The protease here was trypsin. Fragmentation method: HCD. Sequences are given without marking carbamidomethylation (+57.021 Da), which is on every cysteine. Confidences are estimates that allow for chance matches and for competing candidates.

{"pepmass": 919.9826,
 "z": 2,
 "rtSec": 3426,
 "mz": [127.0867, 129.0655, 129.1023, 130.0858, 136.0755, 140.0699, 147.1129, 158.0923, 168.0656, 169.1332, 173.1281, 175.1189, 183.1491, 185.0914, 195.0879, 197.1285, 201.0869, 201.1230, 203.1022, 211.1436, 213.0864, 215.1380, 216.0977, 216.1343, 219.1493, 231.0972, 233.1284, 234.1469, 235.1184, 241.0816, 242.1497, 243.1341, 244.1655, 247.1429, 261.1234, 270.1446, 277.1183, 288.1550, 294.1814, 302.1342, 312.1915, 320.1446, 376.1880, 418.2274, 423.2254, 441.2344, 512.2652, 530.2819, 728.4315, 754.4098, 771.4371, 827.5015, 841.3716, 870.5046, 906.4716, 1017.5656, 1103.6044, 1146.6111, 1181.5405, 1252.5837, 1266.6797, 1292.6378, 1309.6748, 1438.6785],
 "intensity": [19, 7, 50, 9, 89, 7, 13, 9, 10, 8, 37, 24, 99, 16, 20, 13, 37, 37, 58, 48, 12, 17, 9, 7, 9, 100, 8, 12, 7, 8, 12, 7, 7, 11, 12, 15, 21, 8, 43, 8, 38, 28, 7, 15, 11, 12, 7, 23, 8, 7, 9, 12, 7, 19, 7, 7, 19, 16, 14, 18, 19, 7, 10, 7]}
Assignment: KLSGK[Carbamyl]DVVFEYPITEA [0.30]; alternatively K[Carbamyl]LSGKDVVFEYPITEA [0.10]
The fragments leave the site open.
Measured neutral mass: 1837.951 Da
Ions assigned (best match):
Imm-Y 136.0755
y2-H2O 201.0869
y3-H2O 302.1342
b3-NH3 312.1915
y3 320.1446
internal VFE 376.1880
internal PITE 441.2344
y5-H2O 512.2652
y5 530.2819
b7-NH3 754.4098
b7 771.4371
b8 870.5046
b9 1017.5656
b10 1146.6111
b11-NH3 1292.6378
b11 1309.6748